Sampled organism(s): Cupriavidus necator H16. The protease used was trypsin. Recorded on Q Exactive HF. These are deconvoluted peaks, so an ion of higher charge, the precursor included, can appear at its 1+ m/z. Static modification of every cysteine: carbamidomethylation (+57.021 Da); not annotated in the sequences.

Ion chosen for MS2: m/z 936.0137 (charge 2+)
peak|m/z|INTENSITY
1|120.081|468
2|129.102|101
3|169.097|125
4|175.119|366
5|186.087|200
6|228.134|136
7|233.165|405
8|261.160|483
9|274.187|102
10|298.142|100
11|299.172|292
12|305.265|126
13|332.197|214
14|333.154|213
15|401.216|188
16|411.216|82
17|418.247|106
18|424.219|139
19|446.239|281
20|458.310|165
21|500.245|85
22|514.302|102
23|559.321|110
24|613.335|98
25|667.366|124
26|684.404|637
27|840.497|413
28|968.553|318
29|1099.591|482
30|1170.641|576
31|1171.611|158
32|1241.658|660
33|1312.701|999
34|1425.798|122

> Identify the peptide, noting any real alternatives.
  LFANIAAAMQGVPEAIVR, probability 0.99

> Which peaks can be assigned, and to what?
imm F 120.081 | y1 175.119 | internal-AN 186.087 | internal-NI 228.134 | a2 233.165 | b2 261.160 | y2 274.187 | internal-PEA 298.142 | internal-ANI 299.172 | b3 332.197 | internal-FAN 333.154 | a4 418.247 | b4 446.239 | y4 458.310 | b5 559.321 | b6-NH3 613.335 | y6 684.404 | y8 840.497 | y9 968.553 | y10 1099.591 | y11 1170.641 | y12 1241.658 | y13 1312.701 | y14 1425.798

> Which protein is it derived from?
Catalase (katE1, Q0K737), residues 439 to 456.

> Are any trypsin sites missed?
It has none.